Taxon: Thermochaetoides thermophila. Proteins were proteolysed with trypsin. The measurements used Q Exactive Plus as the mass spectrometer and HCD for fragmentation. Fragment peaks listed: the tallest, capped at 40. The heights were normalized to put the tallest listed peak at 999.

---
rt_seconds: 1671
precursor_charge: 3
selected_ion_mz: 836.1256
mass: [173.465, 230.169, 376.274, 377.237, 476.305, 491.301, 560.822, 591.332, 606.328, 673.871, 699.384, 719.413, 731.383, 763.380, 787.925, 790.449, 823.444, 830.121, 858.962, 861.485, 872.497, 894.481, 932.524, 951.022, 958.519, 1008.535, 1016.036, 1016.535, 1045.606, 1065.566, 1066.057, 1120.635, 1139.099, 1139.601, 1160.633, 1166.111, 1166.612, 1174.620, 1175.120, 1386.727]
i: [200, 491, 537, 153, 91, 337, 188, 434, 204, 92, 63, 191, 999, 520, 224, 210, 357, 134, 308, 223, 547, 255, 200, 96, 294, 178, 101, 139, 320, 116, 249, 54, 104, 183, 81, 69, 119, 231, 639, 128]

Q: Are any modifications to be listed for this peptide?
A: Yes, it bears a TMT 6/10/11-plex tag on the N-terminus, deamidation on N3, a TMT 6/10/11-plex tag on K6 and a TMT 6/10/11-plex tag on K17.

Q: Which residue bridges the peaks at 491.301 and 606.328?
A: A difference of 115.027 is observed; it matches aspartate (D), residue mass 115.027.

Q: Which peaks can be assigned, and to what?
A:
376.274 y1
491.301 y2
606.328 y3
719.413 y4
790.449 y5
861.485 y6
932.524 y7
1045.606 y8
1160.633 y9
1386.727 y11
872.497 y12^2
958.519 y14^2
1016.036 y15^2
1065.566 y16^2
377.237 b1
476.305 b2
591.332 b3
763.380 b5
1120.635 b6
560.822 b6^2
673.871 b8^2
731.383 b9^2
787.925 b10^2
823.444 b11^2
858.962 b12^2
894.481 b13^2
951.022 b14^2
1008.535 b15^2
1066.057 b16^2
830.121 precursor-18^3
699.384 int. DK(tmt)PE
230.169 cleaved tag
1016.535 y15^2+i

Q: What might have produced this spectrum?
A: (tmt)-FVN(deam)GDK(tmt)PEDIAAAIDDK(tmt)
ID confidence: very high

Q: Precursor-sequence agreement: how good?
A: The expected m/z is 836.1263, making the error -0.9 ppm.

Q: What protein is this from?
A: O-acetylhomoserine aminocarboxypropyltransferase (CTHT_0008580, G0S034, Chaetomium thermophilum), residues 132 to 148.

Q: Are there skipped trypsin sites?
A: None.

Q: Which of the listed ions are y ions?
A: y1, y2, y3, y4, y5, y6, y7, y8, y9, y11, y12, y14, y15 and y16.